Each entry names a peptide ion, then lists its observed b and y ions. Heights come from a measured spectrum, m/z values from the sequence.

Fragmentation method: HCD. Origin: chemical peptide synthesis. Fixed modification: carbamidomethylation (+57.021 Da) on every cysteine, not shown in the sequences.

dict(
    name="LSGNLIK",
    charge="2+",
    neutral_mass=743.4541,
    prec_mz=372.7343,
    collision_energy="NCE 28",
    msms=[
    (147.11,2,"y1"),
    (201.12,64,"b2"),
    (260.20,1,"y2"),
    (272.68,11,"y5++"),
    (316.19,1,"y6++"),
    (373.28,1,"y3"),
    (544.35,66,"y5"),
    (631.38,100,"y6")
]
)

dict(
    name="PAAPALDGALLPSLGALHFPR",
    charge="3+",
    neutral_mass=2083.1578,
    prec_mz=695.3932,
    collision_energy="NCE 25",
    msms=[
    (169.10,37,"b2"),
    (175.12,9,"y1"),
    (240.13,68,"b3"),
    (272.17,8,"y2"),
    (399.22,9,"y7++"),
    (408.22,11,"b5"),
    (419.24,10,"y3"),
    (455.77,6,"y8++"),
    (521.31,20,"b6"),
    (547.81,66,"y10++"),
    (556.30,18,"y4"),
    (604.35,20,"y11++"),
    (636.34,15,"b7"),
    (669.38,7,"y5"),
    (693.36,5,"b8"),
    (724.92,19,"y14++"),
    (764.39,17,"b9"),
    (782.44,34,"y15++"),
    (797.44,25,"y7"),
    (833.47,7,"b18++"),
    (838.98,16,"y16++"),
    (877.48,32,"b10"),
    (910.53,8,"y8"),
    (923.02,100,"y18++"),
    (958.54,20,"y19++"),
    (990.56,17,"b11"),
    (994.06,9,"y20++"),
    (1094.61,42,"y10")
]
)

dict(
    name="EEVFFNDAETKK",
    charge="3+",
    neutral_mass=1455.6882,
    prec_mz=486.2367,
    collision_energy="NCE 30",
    msms=[
    (147.11,14,"y1"),
    (259.09,21,"b2"),
    (275.21,11,"y2"),
    (288.67,5,"y5++"),
    (346.18,3,"y6++"),
    (358.16,8,"b3"),
    (376.26,25,"y3"),
    (403.21,22,"y7++"),
    (476.74,95,"y8++"),
    (505.23,4,"b4"),
    (505.30,20,"y4"),
    (550.27,100,"y9++"),
    (576.34,39,"y5"),
    (599.81,22,"y10++"),
    (691.36,47,"y6"),
    (805.41,100,"y7"),
    (952.47,53,"y8"),
    (1099.54,7,"y9")
]
)

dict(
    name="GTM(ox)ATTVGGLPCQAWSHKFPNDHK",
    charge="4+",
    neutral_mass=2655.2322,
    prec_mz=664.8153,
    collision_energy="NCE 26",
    msms=[
    (147.11,1,"y1"),
    (159.08,3,"b2"),
    (284.17,13,"y2"),
    (306.11,4,"b3"),
    (377.15,3,"b4"),
    (478.20,1,"b5"),
    (584.61,57,"y14+++"),
    (610.29,7,"y5"),
    (622.30,2,"y15+++"),
    (641.31,1,"y16+++"),
    (660.32,9,"y17+++"),
    (683.84,3,"y11++"),
    (693.34,6,"y18+++"),
    (735.33,3,"b8"),
    (747.87,5,"y12++"),
    (760.70,2,"y20+++"),
    (792.36,11,"b9"),
    (827.88,9,"y13++"),
    (833.39,1,"y22+++"),
    (876.41,100,"y14++"),
    (905.44,2,"b10"),
    (961.46,2,"y16++"),
    (989.97,21,"y17++"),
    (1039.50,5,"y18++")
]
)

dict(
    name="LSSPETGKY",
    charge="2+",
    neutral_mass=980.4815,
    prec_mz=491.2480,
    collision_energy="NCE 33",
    msms=[
    (182.08,42,"y1"),
    (201.12,26,"b2"),
    (310.18,15,"y2"),
    (347.67,70,"y6++"),
    (367.20,17,"y3"),
    (391.19,12,"y7++"),
    (400.71,2,"b8++"),
    (468.25,49,"y4"),
    (597.29,21,"y5"),
    (694.34,100,"y6"),
    (781.37,53,"y7"),
    (868.40,60,"y8")
]
)

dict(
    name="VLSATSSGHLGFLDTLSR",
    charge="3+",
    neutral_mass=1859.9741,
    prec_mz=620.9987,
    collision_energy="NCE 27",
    msms=[
    (175.12,1,"y1"),
    (213.16,18,"b2"),
    (262.15,1,"y2"),
    (300.19,3,"b3"),
    (375.24,1,"y3"),
    (476.28,3,"y4"),
    (511.29,1,"y9++"),
    (579.82,2,"y10++"),
    (591.31,2,"y5"),
    (608.33,1,"y11++"),
    (651.84,3,"y12++"),
    (695.36,8,"y13++"),
    (704.39,2,"y6"),
    (745.88,15,"y14++"),
    (781.40,10,"y15++"),
    (824.92,100,"y16++"),
    (851.46,1,"y7"),
    (881.46,10,"y17++"),
    (908.48,8,"y8"),
    (1021.57,4,"y9"),
    (1158.63,1,"y10"),
    (1215.65,1,"y11")
]
)

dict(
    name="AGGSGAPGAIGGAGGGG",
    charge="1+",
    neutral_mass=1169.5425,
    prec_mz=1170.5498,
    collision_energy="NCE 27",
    msms=[
    (247.10,1,"y4"),
    (318.14,1,"y5"),
    (330.14,1,"b5"),
    (375.16,1,"y6"),
    (401.18,4,"b6"),
    (432.18,6,"y7"),
    (498.23,2,"b7"),
    (545.27,9,"y8"),
    (555.25,2,"b8"),
    (616.30,3,"y9"),
    (626.29,13,"b9"),
    (673.33,1,"y10"),
    (739.37,25,"b10"),
    (770.38,100,"y11"),
    (796.39,5,"b11"),
    (841.42,5,"y12"),
    (853.42,4,"b12"),
    (898.44,3,"y13"),
    (924.45,9,"b13"),
    (981.47,3,"b14"),
    (985.47,1,"y14"),
    (1038.50,3,"b15"),
    (1042.49,2,"y15"),
    (1095.52,2,"b16"),
    (1099.51,1,"y16")
]
)

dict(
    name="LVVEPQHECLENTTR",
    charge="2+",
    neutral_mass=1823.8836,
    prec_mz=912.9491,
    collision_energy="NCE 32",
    msms=[
    (175.12,5,"y1"),
    (213.16,40,"b2"),
    (276.17,3,"y2"),
    (312.23,17,"b3"),
    (377.21,2,"y3"),
    (441.27,8,"b4"),
    (491.26,10,"y4"),
    (580.26,23,"y9++"),
    (620.30,6,"y5"),
    (644.29,2,"y10++"),
    (666.38,1,"b6"),
    (692.82,100,"y11++"),
    (733.38,5,"y6"),
    (757.34,8,"y12++"),
    (803.44,3,"b7"),
    (806.87,24,"y13++"),
    (856.41,6,"y14++"),
    (893.41,19,"y7"),
    (932.48,3,"b8"),
    (1022.46,23,"y8"),
    (1159.52,26,"y9"),
    (1205.60,1,"b10"),
    (1287.57,5,"y10"),
    (1334.64,1,"b11"),
    (1384.63,51,"y11"),
    (1513.67,7,"y12"),
    (1612.74,3,"y13")
]
)